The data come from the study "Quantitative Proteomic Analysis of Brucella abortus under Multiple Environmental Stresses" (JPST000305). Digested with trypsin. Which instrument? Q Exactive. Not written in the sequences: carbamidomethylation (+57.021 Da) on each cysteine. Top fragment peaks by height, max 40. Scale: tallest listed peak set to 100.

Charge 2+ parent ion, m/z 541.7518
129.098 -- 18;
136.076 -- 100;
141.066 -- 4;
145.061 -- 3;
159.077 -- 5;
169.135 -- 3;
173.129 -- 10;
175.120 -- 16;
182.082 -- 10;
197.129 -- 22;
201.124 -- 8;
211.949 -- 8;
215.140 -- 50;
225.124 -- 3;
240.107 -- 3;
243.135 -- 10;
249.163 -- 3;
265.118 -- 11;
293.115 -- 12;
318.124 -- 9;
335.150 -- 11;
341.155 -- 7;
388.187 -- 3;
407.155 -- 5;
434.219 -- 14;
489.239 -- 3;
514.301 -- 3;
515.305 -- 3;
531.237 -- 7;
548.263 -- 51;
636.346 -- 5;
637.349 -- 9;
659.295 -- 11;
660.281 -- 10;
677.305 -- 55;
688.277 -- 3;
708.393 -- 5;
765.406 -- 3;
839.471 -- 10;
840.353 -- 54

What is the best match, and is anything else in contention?
- ELYENVCR [99%]

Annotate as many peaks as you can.
136.076: Imm-Y
175.120: y(1)+
215.140: a(2)+
225.124: b(2)-H2O+
243.135: b(2)+
265.118: int YE-CO
293.115: int YE
318.124: y(2)-NH3+
335.150: y(2)+
388.187: b(3)-H2O+
407.155: int YEN
434.219: y(3)+
531.237: y(4)-NH3+
548.263: y(4)+
659.295: y(5)-H2O+
660.281: y(5)-NH3+
677.305: y(5)+

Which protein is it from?
Acetyl-coenzyme A synthetase (acsA, Q57B76), residues 110 to 117.

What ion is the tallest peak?
The peak at m/z 136.076 is the ion Imm-Y, which here means the immonium ion of tyrosine.

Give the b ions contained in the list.
b2.